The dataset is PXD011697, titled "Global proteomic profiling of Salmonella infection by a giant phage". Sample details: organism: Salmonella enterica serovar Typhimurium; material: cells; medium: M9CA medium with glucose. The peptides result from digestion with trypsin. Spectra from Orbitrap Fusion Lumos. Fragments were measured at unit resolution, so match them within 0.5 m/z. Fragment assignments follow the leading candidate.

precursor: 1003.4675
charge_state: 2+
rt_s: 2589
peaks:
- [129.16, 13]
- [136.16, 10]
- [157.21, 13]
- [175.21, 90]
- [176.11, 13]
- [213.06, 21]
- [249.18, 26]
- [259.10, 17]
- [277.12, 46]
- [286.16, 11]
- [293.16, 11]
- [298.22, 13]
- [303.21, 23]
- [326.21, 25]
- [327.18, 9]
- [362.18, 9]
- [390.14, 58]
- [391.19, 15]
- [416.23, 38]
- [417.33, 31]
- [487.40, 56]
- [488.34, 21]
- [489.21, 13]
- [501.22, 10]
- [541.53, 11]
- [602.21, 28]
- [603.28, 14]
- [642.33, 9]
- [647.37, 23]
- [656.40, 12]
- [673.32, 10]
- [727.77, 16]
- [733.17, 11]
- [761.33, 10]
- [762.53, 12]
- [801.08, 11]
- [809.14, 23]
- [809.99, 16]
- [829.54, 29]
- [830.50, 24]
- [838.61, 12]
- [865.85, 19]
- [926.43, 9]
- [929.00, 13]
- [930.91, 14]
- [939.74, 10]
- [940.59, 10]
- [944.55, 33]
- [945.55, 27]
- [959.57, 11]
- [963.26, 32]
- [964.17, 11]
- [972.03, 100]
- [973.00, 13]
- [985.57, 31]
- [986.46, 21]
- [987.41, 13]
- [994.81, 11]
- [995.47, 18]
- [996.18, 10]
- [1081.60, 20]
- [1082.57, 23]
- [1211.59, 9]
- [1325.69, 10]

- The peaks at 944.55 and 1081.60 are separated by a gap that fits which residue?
  The spacing comes out at 137.05. That corresponds to histidine (H), residue mass 137.06.

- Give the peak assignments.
  y(1)	175.21
y(2)	303.21
y(3)	416.23
y(4)	487.40
y(7)	829.54
y(8)	944.55
y(9)	1081.60
y(9)(2+)	541.53
y(13)(2+)	809.14
b(2)	277.12
b(3)	390.14
y(1)-H2O	157.21
b(2)-H2O	259.10
a(2)	249.18
a(3)	362.18
immonium Y	136.16
b(3) isotope	391.19
y(4) isotope	488.34

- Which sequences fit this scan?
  {"M(ox)EIYENEHDQVDAIKR": "99%"}

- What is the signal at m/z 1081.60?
  The identity of the m/z 1081.60 peak is y(9): the last 9 residues (HDQVDAIKR), charge 1+.